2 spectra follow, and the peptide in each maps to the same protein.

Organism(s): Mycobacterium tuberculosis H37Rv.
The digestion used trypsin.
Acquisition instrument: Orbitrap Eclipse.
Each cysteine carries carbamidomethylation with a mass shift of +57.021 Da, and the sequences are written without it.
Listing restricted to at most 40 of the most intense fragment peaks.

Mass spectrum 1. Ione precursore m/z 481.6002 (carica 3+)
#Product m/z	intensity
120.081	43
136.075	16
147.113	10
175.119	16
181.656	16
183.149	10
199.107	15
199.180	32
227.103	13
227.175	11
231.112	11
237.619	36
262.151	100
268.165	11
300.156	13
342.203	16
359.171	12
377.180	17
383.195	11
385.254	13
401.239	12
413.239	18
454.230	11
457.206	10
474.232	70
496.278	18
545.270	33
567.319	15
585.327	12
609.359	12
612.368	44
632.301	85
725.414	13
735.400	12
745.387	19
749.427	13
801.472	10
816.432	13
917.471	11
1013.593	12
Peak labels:
* 175.119 = y1
* 199.180 = a2
* 227.175 = b2
* 237.619 = y4 2+
* 262.151 = y2
* 300.156 = internal LDA
* 342.203 = b3
* 359.171 = y3-H2O
* 377.180 = y3
* 413.239 = b4
* 457.206 = y4-NH3
* 474.232 = y4
* 545.270 = y5
* 609.359 = b6-H2O
* 632.301 = y6
* 745.387 = y7
* 816.432 = y8
* 917.471 = y9
Candidate: LLDAITALSAPDSR
Reliability: 0.99

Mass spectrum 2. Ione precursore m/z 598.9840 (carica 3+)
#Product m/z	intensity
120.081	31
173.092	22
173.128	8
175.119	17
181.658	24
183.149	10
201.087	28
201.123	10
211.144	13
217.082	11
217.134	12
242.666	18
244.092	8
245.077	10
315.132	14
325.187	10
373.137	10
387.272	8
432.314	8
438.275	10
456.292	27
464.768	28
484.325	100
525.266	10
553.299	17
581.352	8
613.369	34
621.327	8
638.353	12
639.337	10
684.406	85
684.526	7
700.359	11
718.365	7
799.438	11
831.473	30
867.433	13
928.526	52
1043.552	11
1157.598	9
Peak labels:
* 120.081 = immonium F
* 173.092 = a2
* 175.119 = y1
* 183.149 = internal PL-CO
* 201.087 = b2
* 211.144 = internal PL
* 242.666 = y4 2+
* 244.092 = internal EN
* 315.132 = b3
* 325.187 = internal NPL
* 387.272 = y3
* 464.768 = y8 2+
* 484.325 = y4
* 525.266 = b5
* 553.299 = internal PLIND
* 613.369 = y5
* 621.327 = b6-NH3
* 638.353 = b6
* 684.406 = y6
* 831.473 = y7
* 928.526 = y8
* 1043.552 = y9
* 1157.598 = y10
Candidate: AENPLINDPFAEPLVR
Reliability: 0.99

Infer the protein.
Putative S-adenosyl-L-methionine-dependent methyltransferase Rv3399 (Rv3399, P9WFH1).

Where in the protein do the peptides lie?
AENPLINDPFAEPLVR (74-89), LLDAITALSAPDSR (239-252).

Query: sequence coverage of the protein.
The coverage comes to 30 of 348 residues, or 9%.